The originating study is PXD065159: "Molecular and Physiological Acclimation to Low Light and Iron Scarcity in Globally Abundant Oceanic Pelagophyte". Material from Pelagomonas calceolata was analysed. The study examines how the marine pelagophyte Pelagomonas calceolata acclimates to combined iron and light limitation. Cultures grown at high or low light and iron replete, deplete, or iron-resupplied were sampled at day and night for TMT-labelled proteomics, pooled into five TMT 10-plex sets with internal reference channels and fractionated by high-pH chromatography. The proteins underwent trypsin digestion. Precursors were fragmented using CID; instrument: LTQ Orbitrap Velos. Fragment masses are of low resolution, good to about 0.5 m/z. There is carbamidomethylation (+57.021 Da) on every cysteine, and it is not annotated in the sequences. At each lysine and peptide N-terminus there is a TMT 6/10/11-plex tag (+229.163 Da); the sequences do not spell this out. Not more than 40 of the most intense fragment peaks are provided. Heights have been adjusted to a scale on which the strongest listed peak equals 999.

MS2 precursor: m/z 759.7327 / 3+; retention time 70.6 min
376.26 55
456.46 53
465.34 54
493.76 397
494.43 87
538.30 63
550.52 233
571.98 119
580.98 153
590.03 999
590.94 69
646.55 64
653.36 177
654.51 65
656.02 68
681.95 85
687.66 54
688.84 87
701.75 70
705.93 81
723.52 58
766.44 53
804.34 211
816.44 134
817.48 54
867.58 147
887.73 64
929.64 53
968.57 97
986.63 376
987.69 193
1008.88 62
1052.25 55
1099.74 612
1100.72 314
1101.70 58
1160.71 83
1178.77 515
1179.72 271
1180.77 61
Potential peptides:
1. EQAEELGIPLTTLDEFSR, probability 0.99
Error: +1.0 ppm | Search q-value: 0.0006 | Source protein: ribose-5-phosphate isomerase (PCAL00307_LOCUS13685, A0A7S4E9G0) | Location: 94-111 | Observed mass: 2276.176 Da | Order not shown by the fragments: E1-E5, P9-L10, E15-F16
Peak identities:
376.26 55 n/a
456.46 53 n/a
465.34 54 n/a
493.76 397 n/a
494.43 87 n/a
538.30 63 y(4)
550.52 233 b(8)^2
571.98 119 n/a
580.98 153 y(10)-H2O^2
590.03 999 y(10)^2
590.94 69 n/a
646.55 64 n/a
653.36 177 y(5)
654.51 65 y(5) 13C
656.02 68 n/a
681.95 85 n/a
687.66 54 n/a
688.84 87 n/a
701.75 70 n/a
705.93 81 b(11)^2
723.52 58 n/a
766.44 53 y(6)
804.34 211 b(13)-H2O^2
816.44 134 b(5)
817.48 54 b(5) 13C
867.58 147 y(7)
887.73 64 n/a
929.64 53 b(6)
968.57 97 y(8)
986.63 376 b(7)
987.69 193 b(7) 13C
1008.88 62 b(16)^2
1052.25 55 b(17)^2
1099.74 612 b(8)
1100.72 314 b(8) 13C
1101.70 58 n/a
1160.71 83 y(10)-H2O
1178.77 515 y(10)
1179.72 271 y(10) 13C
1180.77 61 n/a